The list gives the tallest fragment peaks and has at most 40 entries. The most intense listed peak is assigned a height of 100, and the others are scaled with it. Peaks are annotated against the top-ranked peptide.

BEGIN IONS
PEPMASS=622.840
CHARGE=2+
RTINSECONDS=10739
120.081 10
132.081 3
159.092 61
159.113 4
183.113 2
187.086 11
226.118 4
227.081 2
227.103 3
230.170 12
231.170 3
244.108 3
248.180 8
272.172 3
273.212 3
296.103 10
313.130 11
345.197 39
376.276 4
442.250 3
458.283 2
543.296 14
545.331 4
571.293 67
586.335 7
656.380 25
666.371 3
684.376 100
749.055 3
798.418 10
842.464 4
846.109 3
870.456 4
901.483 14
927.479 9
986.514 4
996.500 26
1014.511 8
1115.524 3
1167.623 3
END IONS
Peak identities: 231.170 [y2+] | 345.197 [b1+] | 442.250 [b2+] | 571.293 [b3+] | 684.376 [b4+] | 870.456 [b5+] | 927.479 [b6+] | 1014.511 [b7+] | 656.380 [y6-H2O+] | 666.371 [b4-H2O+] | 996.500 [b7-H2O+] | 543.296 [a3+] | 842.464 [a5+] | 986.514 [a7+] | 227.103 [int PE] | 244.108 [int WG] | 159.092 [Imm-W] | 230.170 [tag ion]
Interpretation: [TMT6plex]-DPELWGSVL
Confidence: near certain
Elemental formula: C55[13C]4H90N11[15N]O17
Theoretical neutral mass: 1243.6651 Da
Explained intensity: 76%
Bond coverage: 7 of 8
From protein: Clathrin heavy chain 1 (CLTC, Q00610)
Species: Homo sapiens
Precursor neutral mass: 1243.665 Da

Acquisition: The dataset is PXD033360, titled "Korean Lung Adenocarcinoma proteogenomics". The sample was obtained from Homo sapiens. Sample details: material: lung tissue; clinical group: never-smoker lung adenocarcinoma without EGFR or ALK alteration; extract: tryptic peptides, high-pH reversed-phase fraction, global proteome; fraction: 12. Peptides were generated by digestion with trypsin. Run on Q Exactive, fragmented with HCD.